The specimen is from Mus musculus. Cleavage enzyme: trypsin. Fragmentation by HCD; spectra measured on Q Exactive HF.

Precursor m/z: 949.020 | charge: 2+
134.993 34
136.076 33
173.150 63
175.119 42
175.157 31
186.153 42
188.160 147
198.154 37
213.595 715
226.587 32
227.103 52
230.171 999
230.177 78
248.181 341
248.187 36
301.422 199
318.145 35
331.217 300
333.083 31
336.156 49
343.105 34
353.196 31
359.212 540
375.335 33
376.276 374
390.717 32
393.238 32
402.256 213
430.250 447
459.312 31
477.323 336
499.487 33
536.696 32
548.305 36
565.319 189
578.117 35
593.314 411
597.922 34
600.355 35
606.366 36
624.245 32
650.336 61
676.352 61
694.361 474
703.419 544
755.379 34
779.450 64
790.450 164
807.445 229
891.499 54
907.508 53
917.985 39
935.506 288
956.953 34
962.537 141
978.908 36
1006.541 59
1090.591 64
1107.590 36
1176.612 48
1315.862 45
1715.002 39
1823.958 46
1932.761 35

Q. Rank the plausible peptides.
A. (+229.16)-EAYTLQATSPETK(+229.16)
Conf.: 99%

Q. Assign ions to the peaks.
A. 376.276 (y1), 477.323 (y2), 606.366 (y3), 703.419 (y4), 790.450 (y5), 891.499 (y6), 962.537 (y7), 1090.591 (y8), 359.212 (b1), 430.250 (b2), 593.314 (b3), 694.361 (b4), 807.445 (b5), 935.506 (b6), 1006.541 (b7), 1107.590 (b8), 459.312 (y2-H2O), 676.352 (b4-H2O), 1176.612 (b9-H2O), 331.217 (a1), 402.256 (a2), 565.319 (a3), 779.450 (a5), 907.508 (a6), 227.103 (int(PE)), 318.145 (int(AYT-H2O)), 336.156 (int(AYT)), 136.076 (immonium Y), 230.171 (tag ion)

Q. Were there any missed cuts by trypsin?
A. Zero missed sites.

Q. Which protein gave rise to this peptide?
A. Rho guanine nucleotide exchange factor 40 (Arhgef40, Q3UPH7), residues 1346 to 1358.

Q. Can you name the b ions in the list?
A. b1, b2, b3, b4, b5, b6, b7 and b8.